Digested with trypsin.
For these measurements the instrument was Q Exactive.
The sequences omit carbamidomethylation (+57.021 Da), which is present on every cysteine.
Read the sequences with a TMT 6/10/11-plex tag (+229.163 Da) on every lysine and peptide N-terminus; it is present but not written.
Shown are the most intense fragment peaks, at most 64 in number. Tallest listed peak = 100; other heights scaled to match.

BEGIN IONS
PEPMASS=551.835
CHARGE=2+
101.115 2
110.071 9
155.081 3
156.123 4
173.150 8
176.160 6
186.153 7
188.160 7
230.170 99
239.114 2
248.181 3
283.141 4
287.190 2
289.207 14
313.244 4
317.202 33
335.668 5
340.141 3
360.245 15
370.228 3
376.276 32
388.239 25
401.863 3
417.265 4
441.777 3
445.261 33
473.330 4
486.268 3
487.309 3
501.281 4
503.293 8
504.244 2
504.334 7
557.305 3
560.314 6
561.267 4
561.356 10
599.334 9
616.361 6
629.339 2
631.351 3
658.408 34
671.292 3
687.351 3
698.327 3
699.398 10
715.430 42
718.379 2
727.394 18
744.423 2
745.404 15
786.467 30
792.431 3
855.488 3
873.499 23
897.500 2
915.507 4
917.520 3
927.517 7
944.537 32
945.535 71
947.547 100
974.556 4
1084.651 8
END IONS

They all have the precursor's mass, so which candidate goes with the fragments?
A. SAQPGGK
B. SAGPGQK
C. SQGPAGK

B. Matching b and y ions: 6 for A, 11 for B and 8 for C.

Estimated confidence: 99%
Marked peaks: 230.170 = tag ion, 283.141 = int. PGQ, 289.207 = a1, 317.202 = b1, 360.245 = a2, 370.228 = b2-18, 376.276 = y1, 388.239 = b2, 417.265 = a3, 445.261 = b3, 487.309 = y2-17, 504.334 = y2, 561.356 = y3, 599.334 = b5, 658.408 = y4, 699.398 = a6, 715.430 = y5, 727.394 = b6, 786.467 = y6